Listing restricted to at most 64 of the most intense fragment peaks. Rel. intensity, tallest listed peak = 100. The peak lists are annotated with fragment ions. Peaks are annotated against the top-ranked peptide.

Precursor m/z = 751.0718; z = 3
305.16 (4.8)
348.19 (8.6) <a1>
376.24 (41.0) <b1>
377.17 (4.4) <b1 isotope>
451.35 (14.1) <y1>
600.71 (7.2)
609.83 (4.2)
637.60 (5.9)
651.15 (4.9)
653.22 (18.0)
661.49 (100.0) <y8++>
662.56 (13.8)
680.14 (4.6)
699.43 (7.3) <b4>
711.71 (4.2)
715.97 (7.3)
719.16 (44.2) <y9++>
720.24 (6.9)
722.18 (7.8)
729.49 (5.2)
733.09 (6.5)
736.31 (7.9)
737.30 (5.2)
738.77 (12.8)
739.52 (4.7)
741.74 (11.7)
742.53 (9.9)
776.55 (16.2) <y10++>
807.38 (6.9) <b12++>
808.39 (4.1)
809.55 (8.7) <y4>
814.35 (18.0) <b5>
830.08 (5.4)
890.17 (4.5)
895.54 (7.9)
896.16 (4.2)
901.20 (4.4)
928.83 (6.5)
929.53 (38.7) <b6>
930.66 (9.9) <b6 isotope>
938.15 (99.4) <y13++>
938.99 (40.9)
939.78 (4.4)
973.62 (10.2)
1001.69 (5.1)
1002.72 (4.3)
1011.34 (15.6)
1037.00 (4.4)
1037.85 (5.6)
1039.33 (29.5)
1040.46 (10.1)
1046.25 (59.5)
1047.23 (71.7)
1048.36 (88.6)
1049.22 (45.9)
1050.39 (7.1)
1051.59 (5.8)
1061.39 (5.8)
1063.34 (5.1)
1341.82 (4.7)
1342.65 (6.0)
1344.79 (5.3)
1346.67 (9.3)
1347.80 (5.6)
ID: [+304.2071]-APPEDDNREIATWK[+304.2071] isolated at M+1
Estimated probability: 0.80
Alternatives: [+304.2071]-APPEDDN[+0.9840]REIATWK[+304.2071], 0.10
Species: Homo sapiens
Measured neutral mass: 2250.194 Da (M+1 peak)

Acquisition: The sample derives from Homo sapiens. Conditions of this sample: strain: HEK293A; material: cells; extract: streptavidin pulldown of biotinylated proteins; multiplexed conditions: Galphaq(Q209L)-TurboID, Galphaq(wild type)-TurboID, TurboID-CaaX control. Digestion was done with trypsin. Fragment spectra were generated by CID and measured on Orbitrap Fusion. Fragment m/z values are accurate only to about 0.5.